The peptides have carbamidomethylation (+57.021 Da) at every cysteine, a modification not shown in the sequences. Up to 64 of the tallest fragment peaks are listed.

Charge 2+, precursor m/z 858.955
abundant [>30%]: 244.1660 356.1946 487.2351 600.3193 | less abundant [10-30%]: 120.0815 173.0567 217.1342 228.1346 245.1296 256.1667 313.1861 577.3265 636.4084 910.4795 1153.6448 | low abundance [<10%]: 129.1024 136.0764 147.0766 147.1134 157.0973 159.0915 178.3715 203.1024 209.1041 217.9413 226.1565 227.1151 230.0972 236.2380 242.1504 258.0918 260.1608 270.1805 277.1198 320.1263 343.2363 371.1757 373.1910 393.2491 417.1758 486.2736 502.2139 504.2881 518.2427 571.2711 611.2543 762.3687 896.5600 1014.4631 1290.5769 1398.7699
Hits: {"(carb)-EFPFPCLFPPVVPK": 0.90}
Explained intensity: 36% | Neutral mass: 1715.895 Da | Stretches of unproven order: P5-C6, L7-F8, P9-V11
Fragment annotation:
- 120.08: imm. F
- 129.10: y1-H2O
- 147.11: y1
- 173.06: b1
- 226.16: y2-H2O
- 244.17: y2
- 320.13: b2
- 343.24: y3
- 371.18: internal PCL
- 393.25: internal PPVV
- 417.18: b3
- 502.21: internal PFPC
- 518.24: internal FPCL
- 577.33: y10²⁺
- 636.41: y6
- 762.37: internal PFPCLF
- 896.56: y8
- 1153.64: y10

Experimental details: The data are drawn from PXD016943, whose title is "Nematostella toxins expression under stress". This one is from Nematostella vectensis. Three female polyps per tube frozen in liquid nitrogen, lysed in 8 M urea/400 mM ammonium bicarbonate, centrifuged, BCA assay; 10 µg protein analysed by LC-MS/MS on Q Exactive Plus, label-free quantification, technical triplicates. Sample details: material: whole polyps (3 females pooled); strain: North Carolina population; treatment: control (20 °C, normal conditions). The digestion used trypsin. MS2 fragmentation method: HCD.